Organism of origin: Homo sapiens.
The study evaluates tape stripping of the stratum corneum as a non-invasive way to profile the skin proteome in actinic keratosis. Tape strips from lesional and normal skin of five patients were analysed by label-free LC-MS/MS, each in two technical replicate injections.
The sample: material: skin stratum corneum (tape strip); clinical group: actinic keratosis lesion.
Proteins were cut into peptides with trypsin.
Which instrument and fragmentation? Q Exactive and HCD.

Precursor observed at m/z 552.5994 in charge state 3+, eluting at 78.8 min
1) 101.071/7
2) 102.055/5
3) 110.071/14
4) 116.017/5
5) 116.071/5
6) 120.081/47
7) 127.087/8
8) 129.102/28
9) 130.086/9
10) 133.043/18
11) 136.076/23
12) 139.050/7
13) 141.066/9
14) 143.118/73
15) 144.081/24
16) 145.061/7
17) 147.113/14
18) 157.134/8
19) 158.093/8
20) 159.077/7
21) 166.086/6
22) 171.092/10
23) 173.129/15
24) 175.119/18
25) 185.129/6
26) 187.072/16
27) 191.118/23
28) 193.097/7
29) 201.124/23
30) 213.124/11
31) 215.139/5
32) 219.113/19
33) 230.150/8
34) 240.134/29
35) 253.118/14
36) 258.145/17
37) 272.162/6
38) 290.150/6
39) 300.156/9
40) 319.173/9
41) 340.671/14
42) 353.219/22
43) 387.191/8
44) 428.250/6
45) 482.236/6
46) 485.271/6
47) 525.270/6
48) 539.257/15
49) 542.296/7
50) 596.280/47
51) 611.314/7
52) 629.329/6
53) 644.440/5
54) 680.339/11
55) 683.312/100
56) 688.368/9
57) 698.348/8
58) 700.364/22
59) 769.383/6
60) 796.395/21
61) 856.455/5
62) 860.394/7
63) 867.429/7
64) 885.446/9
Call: [Carbamidomethyl]-ISIGGGSC[Carbamidomethyl]AISGGYGSR
Estimated confidence: 70%
Annotated peaks: 683.312 is y(7) | 143.118 is a(1) | 596.280 is y(6) | 240.134 is b(2)-H2O | 136.076 is immonium Y | 201.124 is internal SI | 353.219 is b(3)-H2O | 796.395 is y(8) | 133.043 is immonium C(cam) | 175.119 is y(1) | 258.145 is b(2) | 539.257 is y(5) | 173.129 is internal SI-CO | 319.173 is y(3) | 230.150 is a(2) | 158.093 is y(1)-NH3 | 157.134 is internal AI-CO | 860.394 is b(9) | 611.314 is b(7)-H2O | 542.296 is b(6) | 145.061 is internal GS | 867.429 is y(9) | 185.129 is internal AI | 428.250 is b(4) | 629.329 is b(7) | 485.271 is b(5) | 482.236 is y(4) | 272.162 is internal AIS